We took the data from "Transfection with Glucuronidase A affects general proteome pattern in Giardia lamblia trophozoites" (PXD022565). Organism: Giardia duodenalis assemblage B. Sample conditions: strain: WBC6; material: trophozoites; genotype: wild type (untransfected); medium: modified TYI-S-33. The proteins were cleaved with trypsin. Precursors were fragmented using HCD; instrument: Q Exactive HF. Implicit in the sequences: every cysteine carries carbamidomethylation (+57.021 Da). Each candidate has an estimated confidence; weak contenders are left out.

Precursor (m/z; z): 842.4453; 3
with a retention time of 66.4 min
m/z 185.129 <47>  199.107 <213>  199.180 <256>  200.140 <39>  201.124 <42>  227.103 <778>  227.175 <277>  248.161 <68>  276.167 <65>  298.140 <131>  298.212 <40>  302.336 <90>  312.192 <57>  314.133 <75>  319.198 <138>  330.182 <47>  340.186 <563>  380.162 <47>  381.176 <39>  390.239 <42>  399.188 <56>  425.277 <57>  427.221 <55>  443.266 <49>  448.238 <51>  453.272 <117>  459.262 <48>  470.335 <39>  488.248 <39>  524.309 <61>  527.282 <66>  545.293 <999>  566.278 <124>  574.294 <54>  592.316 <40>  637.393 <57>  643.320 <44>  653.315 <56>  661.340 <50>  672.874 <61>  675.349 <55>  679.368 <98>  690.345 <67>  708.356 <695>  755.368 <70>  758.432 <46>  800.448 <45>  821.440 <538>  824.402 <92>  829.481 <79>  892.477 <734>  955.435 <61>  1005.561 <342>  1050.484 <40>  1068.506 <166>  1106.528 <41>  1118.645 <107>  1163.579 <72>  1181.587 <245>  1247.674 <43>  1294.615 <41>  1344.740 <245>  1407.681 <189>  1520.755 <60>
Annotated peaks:
| m/z | ion |
|---|---|
| 185.129 | internal LA |
| 199.107 | internal PE-CO |
| 199.180 | a(2) |
| 227.103 | internal PE |
| 227.175 | b(2) |
| 248.161 | y(2) |
| 298.140 | internal PEA |
| 298.212 | internal LLA |
| 314.133 | internal SPE |
| 319.198 | y(3) |
| 340.186 | internal PEL |
| 390.239 | b(3) |
| 399.188 | internal PEAT |
| 427.221 | internal SPEL |
| 448.238 | y(4) |
| 453.272 | internal LPEL |
| 459.262 | b(4)-H2O |
| 524.309 | internal PELLA |
| 527.282 | y(5)-H2O |
| 545.293 | y(5) |
| 566.278 | internal PELPE |
| 637.393 | internal PELLAL |
| 672.874 | y(12)++ |
| 679.368 | internal PELPEL |
| 690.345 | y(6)-H2O |
| 708.356 | y(6) |
| 821.440 | y(7) |
| 824.402 | b(7)-H2O |
| 892.477 | y(8) |
| 1005.561 | y(9) |
| 1068.506 | b(9) |
| 1118.645 | y(10) |
| 1163.579 | b(10)-H2O |
| 1181.587 | b(10) |
| 1344.740 | y(12) |
| 1407.681 | b(12) |
Best match: ILYSFMSPELPELLALYPEATK
ID confidence: 99%
Elemental formula: C120H185N23O34S; Theoretical neutral mass: 2524.3175 Da; Bonds covered: 13 of 21; Order taken from the database: S4-E9, P11-E12, T21-K22